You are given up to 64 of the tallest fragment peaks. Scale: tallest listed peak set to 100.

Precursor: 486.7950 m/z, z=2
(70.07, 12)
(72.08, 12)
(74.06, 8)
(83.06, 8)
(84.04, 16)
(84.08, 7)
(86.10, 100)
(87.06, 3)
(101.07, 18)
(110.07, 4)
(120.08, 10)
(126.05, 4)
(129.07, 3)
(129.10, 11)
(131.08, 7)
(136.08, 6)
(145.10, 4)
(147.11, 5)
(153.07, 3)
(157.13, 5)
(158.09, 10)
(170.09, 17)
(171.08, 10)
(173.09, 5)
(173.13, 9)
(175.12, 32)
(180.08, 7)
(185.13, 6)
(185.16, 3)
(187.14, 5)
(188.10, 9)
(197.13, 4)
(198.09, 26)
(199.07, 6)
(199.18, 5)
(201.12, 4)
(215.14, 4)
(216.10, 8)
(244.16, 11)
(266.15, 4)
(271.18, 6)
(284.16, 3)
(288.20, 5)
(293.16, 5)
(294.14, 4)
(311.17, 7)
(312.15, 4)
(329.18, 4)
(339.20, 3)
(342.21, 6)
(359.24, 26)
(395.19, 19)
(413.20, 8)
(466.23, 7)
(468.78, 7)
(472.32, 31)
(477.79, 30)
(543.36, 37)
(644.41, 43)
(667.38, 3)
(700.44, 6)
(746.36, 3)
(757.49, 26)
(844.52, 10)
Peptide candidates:
1) QSLTAIAIR, 99%
Modified residues: none; Theoretical neutral mass: 971.5764 Da; Precursor mass error: -1.0 ppm; Cleavages seen: 8 of 8
Labelled peaks: immonium T (74.06), immonium Q-NH3 (84.04), immonium L/I (86.10), a1 (101.07), TA-CO internal (145.10), AI-CO internal (157.13), y1-NH3 (158.09), TA internal (173.09), SL-CO internal (173.13), y1 (175.12), AI internal (185.13), LT-CO internal (187.14), a2 (188.10), LT-H2O internal (197.13), b2-H2O (198.09), b2-NH3 (199.07), SL internal (201.12), LT internal (215.14), b2 (216.10), y2-NH3 (271.18), y2 (288.20), b3-H2O (311.17), b3-NH3 (312.15), b3 (329.18), y3-NH3 (342.21), y3 (359.24), b4-NH3 (413.20), y4 (472.32), prec-H2O^2 (477.79), y5 (543.36), y6 (644.41), b7-H2O (667.38), y7 (757.49), y8 (844.52)

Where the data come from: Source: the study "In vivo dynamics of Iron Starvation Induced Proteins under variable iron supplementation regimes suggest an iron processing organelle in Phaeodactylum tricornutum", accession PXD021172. Organism(s): Phaeodactylum tricornutum. Conditions of this sample: material: cells. The proteins underwent trypsin digestion. Acquisition was done on Q Exactive Plus.